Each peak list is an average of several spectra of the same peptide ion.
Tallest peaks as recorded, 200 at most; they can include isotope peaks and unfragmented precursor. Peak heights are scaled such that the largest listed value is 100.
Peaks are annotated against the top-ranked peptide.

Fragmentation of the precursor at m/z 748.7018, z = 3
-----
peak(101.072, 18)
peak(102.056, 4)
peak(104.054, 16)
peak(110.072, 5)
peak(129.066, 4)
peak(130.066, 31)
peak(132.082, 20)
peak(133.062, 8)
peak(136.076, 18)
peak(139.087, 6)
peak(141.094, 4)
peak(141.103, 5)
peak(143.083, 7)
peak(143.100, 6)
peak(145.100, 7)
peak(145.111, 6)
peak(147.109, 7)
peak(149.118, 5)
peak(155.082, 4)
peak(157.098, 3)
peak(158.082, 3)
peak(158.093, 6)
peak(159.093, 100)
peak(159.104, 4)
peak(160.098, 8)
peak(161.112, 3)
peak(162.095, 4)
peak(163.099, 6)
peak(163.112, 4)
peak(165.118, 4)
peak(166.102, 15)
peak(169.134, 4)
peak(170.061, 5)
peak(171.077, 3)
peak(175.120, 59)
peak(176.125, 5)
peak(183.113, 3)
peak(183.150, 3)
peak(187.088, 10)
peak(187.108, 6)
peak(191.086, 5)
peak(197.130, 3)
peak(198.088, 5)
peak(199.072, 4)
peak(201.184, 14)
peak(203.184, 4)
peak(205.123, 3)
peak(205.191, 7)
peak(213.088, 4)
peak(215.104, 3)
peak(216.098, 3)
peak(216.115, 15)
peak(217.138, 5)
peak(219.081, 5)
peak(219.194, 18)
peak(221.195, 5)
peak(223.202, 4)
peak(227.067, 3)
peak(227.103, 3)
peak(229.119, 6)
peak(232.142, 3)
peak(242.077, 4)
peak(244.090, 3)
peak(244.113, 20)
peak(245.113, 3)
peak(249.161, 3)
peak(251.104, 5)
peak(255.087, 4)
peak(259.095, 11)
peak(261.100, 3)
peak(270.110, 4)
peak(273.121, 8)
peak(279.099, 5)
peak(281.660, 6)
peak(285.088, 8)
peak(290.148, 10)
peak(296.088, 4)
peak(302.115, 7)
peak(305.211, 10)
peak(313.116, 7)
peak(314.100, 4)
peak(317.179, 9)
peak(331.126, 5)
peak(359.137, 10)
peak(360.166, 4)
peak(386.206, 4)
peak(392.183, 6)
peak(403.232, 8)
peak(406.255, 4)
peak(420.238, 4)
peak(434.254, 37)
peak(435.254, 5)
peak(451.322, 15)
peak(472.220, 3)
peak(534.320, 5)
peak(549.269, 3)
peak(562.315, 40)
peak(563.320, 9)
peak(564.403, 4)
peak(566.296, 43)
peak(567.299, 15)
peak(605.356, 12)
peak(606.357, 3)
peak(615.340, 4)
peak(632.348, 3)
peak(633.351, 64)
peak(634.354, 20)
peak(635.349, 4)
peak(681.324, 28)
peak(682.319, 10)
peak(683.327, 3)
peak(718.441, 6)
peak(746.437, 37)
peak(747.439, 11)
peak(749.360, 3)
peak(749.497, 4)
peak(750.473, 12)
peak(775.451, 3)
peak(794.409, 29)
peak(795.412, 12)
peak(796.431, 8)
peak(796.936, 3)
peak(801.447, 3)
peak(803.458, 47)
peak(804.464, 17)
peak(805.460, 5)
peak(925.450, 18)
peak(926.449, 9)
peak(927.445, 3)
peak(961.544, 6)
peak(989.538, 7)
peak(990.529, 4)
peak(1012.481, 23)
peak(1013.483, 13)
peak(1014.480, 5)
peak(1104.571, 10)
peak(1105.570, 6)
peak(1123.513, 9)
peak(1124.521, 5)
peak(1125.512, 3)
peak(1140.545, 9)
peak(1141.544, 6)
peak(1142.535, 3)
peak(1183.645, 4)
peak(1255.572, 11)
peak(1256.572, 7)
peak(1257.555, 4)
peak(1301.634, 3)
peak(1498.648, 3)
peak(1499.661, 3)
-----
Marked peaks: 101.07 immonium Q, 102.06 immonium E, 104.05 immonium M, 136.08 immonium Y, 158.09 y1-NH3, 159.09 immonium W, 160.10 immonium W+i, 175.12 y1, 176.13 y1+i, 191.09 SM-CO internal, 198.09 QS-H2O internal, 216.10 QS internal, 216.12 GW-CO internal, 219.08 SM internal, 229.12 LD internal, 244.09 DQ internal, 244.11 GW internal, 245.11 GW internal+i, 251.10 DY-CO internal, 273.12 y2-NH3, 279.10 DY internal, 290.15 y2, 302.12 WD internal, 305.21 cleaved tag, 313.12 DQS-H2O internal, 331.13 DQS internal, 359.14 GWD internal, 360.17 MLD internal, 386.21 y3-NH3, 392.18 LDY internal, 403.23 y3, 406.26 a1, 434.25 b1, 435.25 b1+i, 472.22 LGWD internal, 534.32 a2, 549.27 y4-NH3, 562.32 b2, 563.32 b2+i, 566.30 y4, 567.30 y4+i, 605.36 a3, 606.36 a3+i, 615.34 b3-H2O, 633.35 b3, 634.35 b3+i, 635.35 b3+2i, 681.32 y5, 682.32 y5+i, 683.33 y5+2i, 718.44 a4, 746.44 b4, 747.44 b4+i, 794.41 y6, 795.41 y6+i, 803.46 b5, 804.46 b5+i, 805.46 b5+2i, 925.45 y7, 926.45 y7+i, 927.45 y7+2i, 961.54 a6, 989.54 b6, 990.53 b6+i, 1012.48 y8, 1013.48 y8+i, 1014.48 y8+2i, 1104.57 b7, 1105.57 b7+i, 1123.51 y9-NH3, 1124.52 y9-NH3+i, 1125.51 y9-NH3+2i, 1140.55 y9, 1141.54 y9+i, 1142.54 y9+2i, 1255.57 y10, 1256.57 y10+i, 1257.56 y10+2i, 1301.63 b9-H2O, 1498.65 y12, 1499.66 y12+i
Ranked matches:
1. (itraq8)-EQALGWDQSMLDYLDR (99%)
Modifications: an iTRAQ 8-plex tag on the N-terminus; Calculated mass: 2243.0835 Da; Explained intensity: 71%; From protein: Uncharacterized protein YbiU (ybiU, P75791)

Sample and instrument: The material is from Escherichia coli. Precursors were fragmented using HCD.